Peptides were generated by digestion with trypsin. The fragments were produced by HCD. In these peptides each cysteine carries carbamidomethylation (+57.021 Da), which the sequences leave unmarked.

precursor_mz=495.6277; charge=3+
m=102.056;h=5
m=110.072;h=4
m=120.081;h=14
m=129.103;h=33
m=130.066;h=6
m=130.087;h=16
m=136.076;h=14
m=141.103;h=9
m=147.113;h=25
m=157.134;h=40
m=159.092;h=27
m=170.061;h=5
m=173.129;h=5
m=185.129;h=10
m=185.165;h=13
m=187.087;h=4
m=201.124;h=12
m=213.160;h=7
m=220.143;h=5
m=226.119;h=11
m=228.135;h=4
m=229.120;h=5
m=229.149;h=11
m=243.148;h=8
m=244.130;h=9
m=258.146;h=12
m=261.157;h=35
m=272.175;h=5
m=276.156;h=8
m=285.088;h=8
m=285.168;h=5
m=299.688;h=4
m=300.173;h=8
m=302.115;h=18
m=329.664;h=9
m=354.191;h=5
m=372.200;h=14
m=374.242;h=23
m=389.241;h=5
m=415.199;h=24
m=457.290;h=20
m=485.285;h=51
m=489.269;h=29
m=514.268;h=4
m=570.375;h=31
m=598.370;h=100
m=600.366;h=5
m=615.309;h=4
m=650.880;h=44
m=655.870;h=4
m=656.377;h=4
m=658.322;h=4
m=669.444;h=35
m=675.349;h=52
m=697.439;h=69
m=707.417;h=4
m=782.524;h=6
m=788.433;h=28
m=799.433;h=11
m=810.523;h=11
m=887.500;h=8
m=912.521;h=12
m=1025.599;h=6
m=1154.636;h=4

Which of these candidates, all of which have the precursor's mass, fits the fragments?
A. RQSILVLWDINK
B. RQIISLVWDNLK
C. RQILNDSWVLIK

The answer is A, RQSILVLWDINK.

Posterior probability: 0.99
Fragment matches: 129.103 -> y1-H2O | 130.087 -> y1-NH3 | 147.113 -> y1 | 159.092 -> imm. W | 173.129 -> internal SI-CO | 185.165 -> internal LV-CO | 201.124 -> internal SI | 213.160 -> internal LV | 228.135 -> internal IN | 229.120 -> internal DI | 243.148 -> b4²⁺ | 244.130 -> y2-NH3 | 261.157 -> y2 | 272.175 -> internal LW-CO | 285.168 -> b2 | 299.688 -> b5²⁺ | 300.173 -> internal LW | 302.115 -> internal WD | 329.664 -> y5-NH3²⁺ | 354.191 -> b3-H2O | 372.200 -> b3 | 374.242 -> y3 | 415.199 -> internal LWD | 457.290 -> a4 | 485.285 -> b4 | 489.269 -> y4 | 514.268 -> internal VLWD | 570.375 -> a5 | 598.370 -> b5 | 656.377 -> y11-NH3²⁺ | 658.322 -> y5-NH3 | 669.444 -> a6 | 675.349 -> y5 | 697.439 -> b6 | 782.524 -> a7 | 788.433 -> y6 | 810.523 -> b7 | 887.500 -> y7